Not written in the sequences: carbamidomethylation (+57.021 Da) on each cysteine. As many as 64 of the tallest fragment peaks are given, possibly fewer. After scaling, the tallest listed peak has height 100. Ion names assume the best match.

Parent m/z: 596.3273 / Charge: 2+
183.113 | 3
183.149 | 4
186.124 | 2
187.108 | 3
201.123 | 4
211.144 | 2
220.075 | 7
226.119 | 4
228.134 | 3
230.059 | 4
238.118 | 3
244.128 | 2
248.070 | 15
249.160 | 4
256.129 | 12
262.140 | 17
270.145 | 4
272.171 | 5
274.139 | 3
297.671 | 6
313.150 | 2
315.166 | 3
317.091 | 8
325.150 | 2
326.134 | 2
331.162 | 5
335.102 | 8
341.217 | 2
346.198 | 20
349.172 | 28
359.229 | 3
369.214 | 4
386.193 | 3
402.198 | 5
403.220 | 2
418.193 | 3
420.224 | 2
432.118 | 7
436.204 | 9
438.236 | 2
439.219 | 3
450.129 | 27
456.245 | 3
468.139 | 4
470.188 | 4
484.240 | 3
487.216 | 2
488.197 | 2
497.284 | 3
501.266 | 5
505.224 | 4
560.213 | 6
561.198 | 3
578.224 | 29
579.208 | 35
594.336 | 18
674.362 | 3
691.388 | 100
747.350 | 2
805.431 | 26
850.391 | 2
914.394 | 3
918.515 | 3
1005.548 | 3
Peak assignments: SL-H2O internal 183.113 | b2 187.108 | SL internal 201.123 | PQ internal 226.119 | LN internal 228.134 | b3-H2O 256.129 | y2 272.171 | b3 274.139 | y5 2+ 297.671 | SLN internal 315.166 | y6 2+ 346.198 | b4-H2O 369.214 | SSLN internal 402.198 | y7 2+ 403.220 | PPPQ internal 420.224 | b5-NH3 484.240 | y4 497.284 | b5 501.266 | y5 594.336 | y6-NH3 674.362 | y6 691.388 | y7 805.431 | y8 918.515 | y9 1005.548
Best hit: VSSLNPPPQPR
Reliability: almost certain, 99%
Calculated monoisotopic mass: 1190.6408 Da | Error: -0.6 ppm | Intensity explained: 47% | Bond coverage: 7 of 10 | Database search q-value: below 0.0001 | Precursor neutral mass: 1190.640 Da | Stretches of unproven order: V1-S2, P8-Q9, P10-R11

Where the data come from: Derived from Thermochaetoides thermophila. Sample details: material: purified mitochondrial complex I. The proteins were cleaved with trypsin. Tandem mass spectra were obtained on Orbitrap Fusion Lumos by means of HCD fragmentation.